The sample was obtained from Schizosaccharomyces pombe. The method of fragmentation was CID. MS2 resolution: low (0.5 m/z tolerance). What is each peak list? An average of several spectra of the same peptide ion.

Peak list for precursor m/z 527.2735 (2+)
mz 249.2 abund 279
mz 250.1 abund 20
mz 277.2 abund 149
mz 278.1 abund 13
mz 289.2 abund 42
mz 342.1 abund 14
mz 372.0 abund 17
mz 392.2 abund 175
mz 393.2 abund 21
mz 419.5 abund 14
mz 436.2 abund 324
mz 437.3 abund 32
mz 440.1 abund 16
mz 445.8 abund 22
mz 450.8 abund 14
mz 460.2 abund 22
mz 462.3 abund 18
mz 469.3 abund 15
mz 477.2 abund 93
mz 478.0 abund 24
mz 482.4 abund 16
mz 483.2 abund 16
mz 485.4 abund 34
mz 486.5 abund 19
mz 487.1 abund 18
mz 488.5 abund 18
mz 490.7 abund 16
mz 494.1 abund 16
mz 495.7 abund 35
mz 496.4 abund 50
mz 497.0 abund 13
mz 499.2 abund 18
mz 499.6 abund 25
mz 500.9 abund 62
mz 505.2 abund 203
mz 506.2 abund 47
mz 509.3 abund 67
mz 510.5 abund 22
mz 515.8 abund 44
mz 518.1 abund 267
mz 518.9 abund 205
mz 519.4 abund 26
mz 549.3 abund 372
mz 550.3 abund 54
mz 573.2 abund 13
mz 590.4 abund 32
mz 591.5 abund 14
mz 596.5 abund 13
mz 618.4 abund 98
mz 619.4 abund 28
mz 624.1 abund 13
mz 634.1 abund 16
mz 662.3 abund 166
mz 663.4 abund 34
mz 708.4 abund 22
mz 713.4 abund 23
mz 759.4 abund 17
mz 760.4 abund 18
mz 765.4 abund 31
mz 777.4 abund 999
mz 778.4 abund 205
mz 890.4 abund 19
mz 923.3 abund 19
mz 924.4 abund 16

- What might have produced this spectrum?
  YLDLIM[Oxidation]NR - confident

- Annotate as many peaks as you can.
  249.2	a2
277.2	b2
289.2	y2
392.2	b3
393.2	b3 isotope
436.2	y3
437.3	y3 isotope
445.8	y7++
477.2	a4
505.2	b4
506.2	b4 isotope
518.1	prec-H2O++
549.3	y4
550.3	y4 isotope
590.4	a5
618.4	b5
619.4	b5 isotope
662.3	y5
663.4	y5 isotope
765.4	b6
777.4	y6
778.4	y6 isotope